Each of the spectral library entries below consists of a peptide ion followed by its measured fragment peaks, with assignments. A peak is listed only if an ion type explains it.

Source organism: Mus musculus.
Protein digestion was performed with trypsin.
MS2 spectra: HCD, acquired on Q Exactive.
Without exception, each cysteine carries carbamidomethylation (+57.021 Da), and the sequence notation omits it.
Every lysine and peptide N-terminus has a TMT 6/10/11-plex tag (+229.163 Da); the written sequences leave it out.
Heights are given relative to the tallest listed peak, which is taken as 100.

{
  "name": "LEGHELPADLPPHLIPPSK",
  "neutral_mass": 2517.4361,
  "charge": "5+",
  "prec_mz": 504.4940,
  "mz_values": [102.055,110.071,230.170,235.118,251.150,284.123,320.207,329.210,333.691,376.275,398.213,445.255,445.297,454.754,463.307,529.317,542.349,545.960,558.339,560.360,596.313,652.854,657.415,666.376,795.418,908.502],
  "intensity_values": [13.84,100.00,43.79,17.65,9.22,30.96,11.96,12.16,40.91,52.51,82.42,17.27,26.10,39.13,43.97,15.40,15.02,10.57,13.12,31.76,54.02,38.36,10.51,14.37,20.73,23.84],
  "ion": ["E immonium","H immonium","intact tag","internal PH","internal HL","internal PAD","y4-H2O²⁺","y4²⁺","b4²⁺","y1","b5²⁺","internal LPPH","y2-H2O","b6²⁺","y2","b3","y3-H2O","b13³⁺","internal PPHLI","y3","b9²⁺","b10²⁺","y4","b4","b5","b6"]
}
ID confidence: 99%